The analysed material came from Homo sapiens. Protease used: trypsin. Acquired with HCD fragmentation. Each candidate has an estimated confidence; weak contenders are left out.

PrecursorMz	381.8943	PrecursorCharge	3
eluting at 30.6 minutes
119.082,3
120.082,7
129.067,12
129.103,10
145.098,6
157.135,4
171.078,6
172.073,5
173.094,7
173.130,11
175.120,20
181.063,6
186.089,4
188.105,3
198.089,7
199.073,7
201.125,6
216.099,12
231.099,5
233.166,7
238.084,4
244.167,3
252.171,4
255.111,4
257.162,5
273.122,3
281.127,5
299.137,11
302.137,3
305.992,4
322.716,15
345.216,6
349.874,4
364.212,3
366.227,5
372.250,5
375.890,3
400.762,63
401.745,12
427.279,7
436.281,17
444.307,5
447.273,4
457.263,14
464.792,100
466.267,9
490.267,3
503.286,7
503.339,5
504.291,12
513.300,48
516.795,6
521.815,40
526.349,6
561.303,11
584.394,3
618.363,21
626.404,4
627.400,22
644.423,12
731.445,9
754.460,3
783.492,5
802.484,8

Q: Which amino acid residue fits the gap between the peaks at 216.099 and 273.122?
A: The match is glycine (G): gap 57.023, residue mass 57.021.

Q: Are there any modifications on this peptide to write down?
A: The answer is no.

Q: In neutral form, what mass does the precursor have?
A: Take the m/z, subtract 1.00728, multiply what remains by 3, and you get 1142.661 Da.

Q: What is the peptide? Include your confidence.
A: TNGAGVTVLRR (0.99)

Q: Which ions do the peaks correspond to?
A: 129.07 int GA | 172.07 int NG | 173.13 int VT-28 | 175.12 y1 | 186.09 int GAG | 188.11 a2 | 198.09 b2-18 | 199.07 b2-17 | 201.13 int VT | 216.10 b2 | 255.11 b3-18 | 273.12 b3 | 322.72 y5(2+) | 372.25 y6(2+) | 375.89 parent-18(3+) | 400.76 y7(2+) | 427.28 y3-17 | 436.28 y8(2+) | 444.31 y3 | 464.79 y9(2+) | 513.30 y10-17(2+) | 521.82 y10(2+) | 526.35 y4-17 | 627.40 y5-17 | 644.42 y5 | 783.49 y7-17

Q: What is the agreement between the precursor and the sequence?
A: By calculation the m/z is 381.8913, which means an error of +7.9 ppm.

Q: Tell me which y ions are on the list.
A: y1, y3, y5, y6, y7, y8, y9 and y10.

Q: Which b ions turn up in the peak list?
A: b2 and b3.

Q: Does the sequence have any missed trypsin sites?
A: Cleavage did not occur after R10; the total is 1.